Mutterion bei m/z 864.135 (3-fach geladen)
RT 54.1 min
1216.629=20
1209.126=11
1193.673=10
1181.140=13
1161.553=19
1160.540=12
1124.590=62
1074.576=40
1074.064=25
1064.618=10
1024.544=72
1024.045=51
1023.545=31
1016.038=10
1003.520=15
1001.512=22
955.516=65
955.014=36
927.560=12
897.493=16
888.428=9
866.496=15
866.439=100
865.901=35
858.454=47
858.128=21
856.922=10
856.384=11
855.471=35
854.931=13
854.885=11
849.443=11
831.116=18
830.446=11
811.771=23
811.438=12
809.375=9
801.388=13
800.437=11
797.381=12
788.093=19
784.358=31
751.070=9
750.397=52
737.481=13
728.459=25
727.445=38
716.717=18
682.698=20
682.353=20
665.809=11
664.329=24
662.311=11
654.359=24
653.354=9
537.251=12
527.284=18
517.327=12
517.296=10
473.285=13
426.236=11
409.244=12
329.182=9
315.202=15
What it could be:
#1 TGAITTHDTYSYSTIGIAPLRPVR | 0.90
PTMs: none; Chemical formula: C115H184N32O36; Calculated monoisotopic mass: 2589.3551 Da; Matched intensity: 41%; Backbone bonds with an ion: 9 of 23; Measured neutral mass: 2589.383 Da; Residues the ladder does not order: T9-A18, P19-R24
Ions assigned: 1024.544: y18^2+ 2nd isotope | 955.516: y17^2+ isotope | 1124.590: y20^2+ | 1024.045: y18^2+ isotope | 858.454: parent-NH3^3+ | 955.014: y17^2+ | 1023.545: y18^2+ | 1074.064: y19^2+ | 654.359: a7 | 811.771: y22^3+ isotope | 858.128: parent-H2O^3+ | 682.353: b7 | 527.284: b6-H2O | 897.493: y16^2+ | 737.481: y6 | 1181.140: y21^2+ | 811.438: y22^3+ | 797.381: b8 | 426.236: b5-H2O | 830.446: y23^3+

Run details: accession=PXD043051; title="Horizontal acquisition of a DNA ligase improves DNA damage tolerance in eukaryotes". The biological source of the sample is Adineta vaga. The sample: material: whole animal soluble protein extract. Protease for the digest: trypsin. The peptides were measured on timsTOF Pro.